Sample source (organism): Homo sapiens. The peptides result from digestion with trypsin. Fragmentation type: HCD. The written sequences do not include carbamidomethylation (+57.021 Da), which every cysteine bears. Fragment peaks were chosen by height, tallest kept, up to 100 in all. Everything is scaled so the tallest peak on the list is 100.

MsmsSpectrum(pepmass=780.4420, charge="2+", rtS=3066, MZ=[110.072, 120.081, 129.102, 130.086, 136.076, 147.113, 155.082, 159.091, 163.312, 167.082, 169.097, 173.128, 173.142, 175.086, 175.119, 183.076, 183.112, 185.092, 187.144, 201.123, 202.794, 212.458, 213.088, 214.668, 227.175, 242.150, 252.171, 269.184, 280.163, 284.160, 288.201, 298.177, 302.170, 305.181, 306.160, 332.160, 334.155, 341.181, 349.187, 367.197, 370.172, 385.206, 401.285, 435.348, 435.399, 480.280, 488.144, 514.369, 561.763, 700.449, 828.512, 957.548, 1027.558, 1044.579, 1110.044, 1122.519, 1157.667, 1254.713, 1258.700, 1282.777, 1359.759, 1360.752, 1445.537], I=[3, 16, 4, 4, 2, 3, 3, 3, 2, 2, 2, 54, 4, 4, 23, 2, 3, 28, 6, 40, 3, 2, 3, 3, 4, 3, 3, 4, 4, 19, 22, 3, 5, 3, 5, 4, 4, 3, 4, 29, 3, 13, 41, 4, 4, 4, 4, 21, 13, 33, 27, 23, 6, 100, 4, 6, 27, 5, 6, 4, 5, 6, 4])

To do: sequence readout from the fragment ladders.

The precursor m/z of 780.4420 at charge 2+ translates to a neutral mass of 1558.869 Da.

In the y series, reading runs from the C-terminus and begins at water plus a proton (19.018):
y1 175.119: +156.101 = R
y2 288.201: +113.082 = L/I
y3 401.285: +113.084 = L/I
y4 514.369: +113.084 = L/I
y5 700.449: +186.080 = W
y6 828.512: +128.063 = Q
y7 957.548: +129.036 = E
y8 1044.579: +87.031 = S
y9 1157.667: +113.088 = L/I
y10 1258.700: +101.033 = T
y11 1359.759: +101.059 = T
Difference between MH+ and the last y ion: 200.12 = tentatively L/I + S, or T + V, order unknown

b series, N-terminal residue first, counted from a proton (1.007):
b2 201.123: +200.116 = tentatively L/I + S, or T + V, order unknown
b3 302.170: +101.047 = T

That gives [200.116 Da]TTLSEQWLLLR; these steps do not settle the rest. Any L could be I.

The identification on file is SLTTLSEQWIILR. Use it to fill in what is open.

Gap 200.116 -> SL (200.116)
The whole peptide comes to 1558.872 Da, against 1558.869 measured.

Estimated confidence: 0.99
Annotation: 175.119 = y(1); 288.201 = y(2); 401.285 = y(3); 514.369 = y(4); 700.449 = y(5); 828.512 = y(6); 957.548 = y(7); 1044.579 = y(8); 1157.667 = y(9); 1258.700 = y(10); 1359.759 = y(11); 201.123 = b(2); 302.170 = b(3); 1027.558 = y(8)-NH3; 183.112 = b(2)-H2O; 284.160 = b(3)-H2O; 385.206 = b(4)-H2O; 173.128 = a(2); 227.175 = internal-II; 159.091 = imm. W; 1360.752 = y(11) isotope